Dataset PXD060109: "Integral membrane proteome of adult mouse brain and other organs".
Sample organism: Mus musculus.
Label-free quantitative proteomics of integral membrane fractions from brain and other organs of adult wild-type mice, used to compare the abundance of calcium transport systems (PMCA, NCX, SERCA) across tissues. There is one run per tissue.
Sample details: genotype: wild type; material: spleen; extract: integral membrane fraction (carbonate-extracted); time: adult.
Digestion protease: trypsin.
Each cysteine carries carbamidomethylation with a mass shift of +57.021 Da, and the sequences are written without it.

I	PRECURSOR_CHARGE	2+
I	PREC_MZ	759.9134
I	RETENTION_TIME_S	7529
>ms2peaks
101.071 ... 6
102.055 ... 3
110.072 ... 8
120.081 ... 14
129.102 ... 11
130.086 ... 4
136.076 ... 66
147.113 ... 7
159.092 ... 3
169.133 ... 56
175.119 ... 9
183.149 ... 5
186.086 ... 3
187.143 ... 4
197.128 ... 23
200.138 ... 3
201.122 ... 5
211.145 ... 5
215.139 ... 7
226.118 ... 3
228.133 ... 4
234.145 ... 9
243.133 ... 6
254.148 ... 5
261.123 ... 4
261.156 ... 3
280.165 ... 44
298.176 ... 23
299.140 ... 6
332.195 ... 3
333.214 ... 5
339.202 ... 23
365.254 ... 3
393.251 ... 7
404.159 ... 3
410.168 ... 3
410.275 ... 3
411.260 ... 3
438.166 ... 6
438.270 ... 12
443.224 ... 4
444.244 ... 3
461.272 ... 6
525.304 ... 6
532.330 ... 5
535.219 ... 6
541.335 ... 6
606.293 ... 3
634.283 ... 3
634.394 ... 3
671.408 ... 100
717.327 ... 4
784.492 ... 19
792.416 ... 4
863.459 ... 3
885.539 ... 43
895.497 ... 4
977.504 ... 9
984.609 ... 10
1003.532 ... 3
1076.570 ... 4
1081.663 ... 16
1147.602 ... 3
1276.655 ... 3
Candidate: (-17.03)-QYYPVTIPLQVSK
ID confidence: 0.99
Close rivals: none
Mods: cyclisation to pyroglutamate on the N-terminus; Monoisotopic mass: 1517.8130 Da; Source protein: Raftlin (Rftn1, Q6A0D4); Protein's organism: Mus musculus; Precursor neutral mass: 1517.812 Da
Assignments:
671.408 y(6)
136.076 Imm-Y
169.133 PV-CO internal
280.165 PVT-H2O internal
885.539 y(8)
339.202 PLQ internal
298.176 PVT internal
197.128 PV internal
784.492 y(7)
1081.663 y(10)
438.270 PLQV internal
129.102 y(1)-H2O
984.609 y(9)
234.145 y(2)
215.139 TI internal
147.113 y(1)
541.335 y(10)++
535.219 b(4)
438.166 b(3)
525.304 PLQVS internal
461.272 y(4)
101.071 Imm-Q
333.214 y(3)
201.122 VT internal
183.149 IP-CO internal
532.330 y(10)-H2O++
211.145 IP internal
717.327 b(6)-H2O
228.133 QV internal
130.086 y(1)-NH3
261.123 YP internal
187.143 TI-CO internal
444.244 y(4)-NH3
411.260 PVTI internal
410.168 a(3)
606.293 a(5)
634.283 b(5)
200.138 QV-CO internal
Apparently also in the isolation window: IEEAVNAFEELVR [z=2] - y(1) 175.119, b(2) 243.133, y(7) 863.459, y(8) 977.504, y(9) 1076.570, y(10) 1147.602, y(11) 1276.655